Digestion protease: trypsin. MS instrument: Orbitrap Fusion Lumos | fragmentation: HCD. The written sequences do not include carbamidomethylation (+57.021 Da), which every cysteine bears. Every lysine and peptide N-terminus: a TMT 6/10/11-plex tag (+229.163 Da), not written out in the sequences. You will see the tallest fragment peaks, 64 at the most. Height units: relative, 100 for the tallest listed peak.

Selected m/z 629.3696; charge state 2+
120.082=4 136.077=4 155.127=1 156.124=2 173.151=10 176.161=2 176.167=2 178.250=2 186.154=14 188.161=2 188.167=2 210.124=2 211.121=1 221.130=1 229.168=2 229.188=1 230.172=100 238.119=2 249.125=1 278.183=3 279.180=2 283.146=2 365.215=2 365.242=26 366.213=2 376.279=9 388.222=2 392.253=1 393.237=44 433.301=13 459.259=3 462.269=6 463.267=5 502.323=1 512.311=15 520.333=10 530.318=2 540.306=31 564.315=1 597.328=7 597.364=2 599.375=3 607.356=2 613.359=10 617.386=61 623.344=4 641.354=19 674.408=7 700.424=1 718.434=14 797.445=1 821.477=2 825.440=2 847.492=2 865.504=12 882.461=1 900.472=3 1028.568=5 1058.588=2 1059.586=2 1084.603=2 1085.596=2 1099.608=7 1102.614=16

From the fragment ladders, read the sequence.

From precursor m/z 629.3696 and charge 2+, the neutral mass comes to 1256.725 Da.

For the y series, read from the C-terminus and start from water plus a proton (19.018):
y1 376.279: +357.261 = K(+229.16)
y2 433.301: +57.022 = G
y3 520.333: +87.032 = S
y4 617.386: +97.053 = P
y5 718.434: +101.048 = T
y6 865.504: +147.070 = F
Remaining mass between the last y ion and MH+: 392.23 = Y with the terminal +229.16

b series, reading in from the N-terminus, initial value a proton (1.007):
b1 393.237: +392.230 = Y with the terminal +229.16
b2 540.306: +147.069 = F
b3 641.354: +101.048 = T
b5 825.440: +184.086 = a gap that could be P + S
b6 882.461: +57.021 = G
From the end of the b ladder to the whole peptide (MH+, less water): 357.26 = K(+229.16)

With a calculated mass of 1256.717 Da, YFTPSGK is the matched peptide.

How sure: secure
Annotation:
230.172	whole tag
617.386	y4
393.237	b1
540.306	b2
365.242	a1
641.354	b3
512.311	a2
718.434	y5
433.301	y2
865.504	y6
520.333	y3
613.359	a3
376.279	y1
136.077	imm(Y)
623.344	b3-H2O
120.082	imm(F)
599.375	y4-H2O
847.492	y6-H2O
825.440	b5
700.424	y5-H2O
797.445	a5
502.323	y3-H2O
882.461	b6
221.130	internal FT-CO
249.125	internal FT